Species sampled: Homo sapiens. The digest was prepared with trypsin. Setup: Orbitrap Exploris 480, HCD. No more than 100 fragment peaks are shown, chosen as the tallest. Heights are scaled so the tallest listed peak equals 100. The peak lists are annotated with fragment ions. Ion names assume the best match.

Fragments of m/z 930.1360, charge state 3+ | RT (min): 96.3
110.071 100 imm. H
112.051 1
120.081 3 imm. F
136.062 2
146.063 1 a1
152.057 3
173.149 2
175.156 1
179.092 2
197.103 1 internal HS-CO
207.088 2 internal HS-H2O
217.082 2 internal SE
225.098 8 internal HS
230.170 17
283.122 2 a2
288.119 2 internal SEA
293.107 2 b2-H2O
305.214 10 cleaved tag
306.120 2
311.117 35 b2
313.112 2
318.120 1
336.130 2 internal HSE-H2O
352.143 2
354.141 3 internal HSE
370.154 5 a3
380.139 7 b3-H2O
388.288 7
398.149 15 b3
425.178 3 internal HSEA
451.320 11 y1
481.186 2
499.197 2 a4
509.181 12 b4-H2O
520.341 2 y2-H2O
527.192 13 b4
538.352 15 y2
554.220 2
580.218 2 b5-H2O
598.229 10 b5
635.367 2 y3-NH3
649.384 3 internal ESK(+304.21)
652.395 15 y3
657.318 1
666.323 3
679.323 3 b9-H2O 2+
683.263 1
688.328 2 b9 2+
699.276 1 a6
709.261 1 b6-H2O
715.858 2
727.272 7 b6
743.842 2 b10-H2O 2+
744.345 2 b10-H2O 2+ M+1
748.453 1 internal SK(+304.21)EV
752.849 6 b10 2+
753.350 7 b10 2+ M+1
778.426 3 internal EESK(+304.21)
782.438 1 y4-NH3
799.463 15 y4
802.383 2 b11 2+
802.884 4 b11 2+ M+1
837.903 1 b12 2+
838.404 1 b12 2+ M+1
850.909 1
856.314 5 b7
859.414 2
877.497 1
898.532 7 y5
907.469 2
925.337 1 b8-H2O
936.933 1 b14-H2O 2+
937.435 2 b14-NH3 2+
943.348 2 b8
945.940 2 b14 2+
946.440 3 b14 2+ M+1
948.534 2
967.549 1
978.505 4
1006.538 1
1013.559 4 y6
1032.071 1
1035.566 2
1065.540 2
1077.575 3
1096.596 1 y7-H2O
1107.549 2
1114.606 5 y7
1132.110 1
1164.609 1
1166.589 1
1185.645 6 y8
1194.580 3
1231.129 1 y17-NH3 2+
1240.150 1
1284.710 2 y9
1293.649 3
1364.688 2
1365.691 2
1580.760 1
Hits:
1. (+42.01)-MHSEAEESK(+304.21)EVATDVFNSK(+304.21): confident
PTMs: acetylation on the N-terminus, a TMTpro tag on K9 and a TMTpro tag on K19; Calculated monoisotopic mass: 2787.3882 Da; Intensity explained: 81%; Backbone bonds with an ion: 17 of 18; Protein's organism: Homo sapiens; Neutral mass: 2787.386 Da; Residues whose order the peaks leave open: M1-H2